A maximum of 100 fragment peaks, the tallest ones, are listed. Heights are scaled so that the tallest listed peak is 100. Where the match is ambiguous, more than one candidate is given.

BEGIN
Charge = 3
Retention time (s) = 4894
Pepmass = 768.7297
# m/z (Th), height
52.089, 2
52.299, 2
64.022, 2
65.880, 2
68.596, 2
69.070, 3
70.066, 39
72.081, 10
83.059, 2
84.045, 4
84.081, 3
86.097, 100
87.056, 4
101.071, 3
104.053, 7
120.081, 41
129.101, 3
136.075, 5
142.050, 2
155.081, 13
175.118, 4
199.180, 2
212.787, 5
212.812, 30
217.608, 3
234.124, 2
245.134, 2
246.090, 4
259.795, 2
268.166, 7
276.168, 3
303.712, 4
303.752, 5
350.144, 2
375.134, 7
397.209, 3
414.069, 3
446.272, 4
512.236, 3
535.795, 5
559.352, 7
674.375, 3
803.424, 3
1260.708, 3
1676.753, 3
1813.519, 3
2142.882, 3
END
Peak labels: y1 = 175.118 | y2 = 276.168 | y4 = 446.272 | y5 = 559.352 | y6 = 674.375 | y7 = 803.424 | y10^2 = 535.795 | b2 = 246.090 | b3 = 375.134 | PG internal = 155.081 | LPG internal = 268.166 | PGLE internal = 397.209 | PGLED internal = 512.236 | imm(P) = 70.066 | imm(V) = 72.081 | imm(E-H2O) = 84.045 | imm(L/I) = 86.097 | imm(N) = 87.056 | imm(Q) = 101.071 | imm(M) = 104.053 | imm(F) = 120.081
Suggested sequence: MNEMLQNFILPGLEDLAVTR
Conf.: 90%
Other candidates: -
PTMs: none | Theoretical neutral mass: 2303.1654 Da | Error: +0.8 ppm | Intensity explained: 73% | Bond coverage: 9 of 19 | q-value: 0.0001 | From protein: Methionine--tRNA ligase (metG, A0A3F3HG39) | Organism: Fructobacillus tropaeoli | Observed mass: 2303.167 Da

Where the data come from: Sample origin: Fructobacillus tropaeoli. The sample: strain: CRL 2034; material: cell-free extract; medium: MRSf; time: 24 h growth; extract: size-exclusion chromatography selenium peak fraction, trypsin digest. The digestion used trypsin. Instrument: Q Exactive HF; fragmentation: HCD.